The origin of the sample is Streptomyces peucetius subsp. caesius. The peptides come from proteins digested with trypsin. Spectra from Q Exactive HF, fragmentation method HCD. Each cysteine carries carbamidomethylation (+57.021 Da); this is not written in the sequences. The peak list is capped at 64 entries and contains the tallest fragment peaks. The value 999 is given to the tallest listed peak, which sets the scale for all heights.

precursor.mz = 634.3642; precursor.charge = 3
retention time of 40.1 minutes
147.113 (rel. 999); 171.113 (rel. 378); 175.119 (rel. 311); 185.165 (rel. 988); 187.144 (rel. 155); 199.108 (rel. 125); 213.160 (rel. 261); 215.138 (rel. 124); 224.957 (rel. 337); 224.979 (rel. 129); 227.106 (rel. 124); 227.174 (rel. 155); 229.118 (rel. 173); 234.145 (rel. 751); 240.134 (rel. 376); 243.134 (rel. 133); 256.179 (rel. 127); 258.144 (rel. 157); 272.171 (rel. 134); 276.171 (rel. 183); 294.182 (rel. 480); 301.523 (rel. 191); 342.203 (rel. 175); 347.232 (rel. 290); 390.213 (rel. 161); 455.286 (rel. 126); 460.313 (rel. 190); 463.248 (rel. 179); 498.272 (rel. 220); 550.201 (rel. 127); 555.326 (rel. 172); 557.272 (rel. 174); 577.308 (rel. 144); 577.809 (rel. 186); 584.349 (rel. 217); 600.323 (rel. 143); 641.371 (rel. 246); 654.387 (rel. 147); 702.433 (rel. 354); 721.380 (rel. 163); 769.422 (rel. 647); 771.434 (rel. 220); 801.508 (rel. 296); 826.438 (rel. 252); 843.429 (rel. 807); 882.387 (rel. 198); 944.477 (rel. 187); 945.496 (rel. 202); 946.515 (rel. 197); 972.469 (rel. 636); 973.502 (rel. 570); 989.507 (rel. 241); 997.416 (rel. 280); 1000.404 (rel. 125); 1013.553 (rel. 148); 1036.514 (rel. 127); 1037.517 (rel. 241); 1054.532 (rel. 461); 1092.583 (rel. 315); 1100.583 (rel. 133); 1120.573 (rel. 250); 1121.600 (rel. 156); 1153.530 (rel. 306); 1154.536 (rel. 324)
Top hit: RVIGSAGSDEKVELLLSK, confident
Chemical formula: C82H145N23O28
Theoretical neutral mass: 1900.0629 Da
Error: +4.1 ppm
Matched intensity: 40%
Bond coverage: 11 of 17
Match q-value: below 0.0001
Precursor neutral mass: 1900.071 Da
Stretches of unproven order: R1-V2, I3-A6, S8-D9, E13-L14
Assignments: y1 at 147.113, y2 at 234.145, y3 at 347.232, y4 at 460.313, y6 at 702.433, y7 at 801.508, b2 at 256.179, b6 at 584.349, b7 at 641.371, b9 at 843.429, b10 at 972.469, b11 at 1100.583, b12²⁺ at 600.323, b14²⁺ at 721.380, b15-NH3²⁺ at 769.422, a10 at 944.477, internal IGS-H2O at 240.134, internal IGS at 258.144, internal VEL at 342.203, internal VELL at 455.286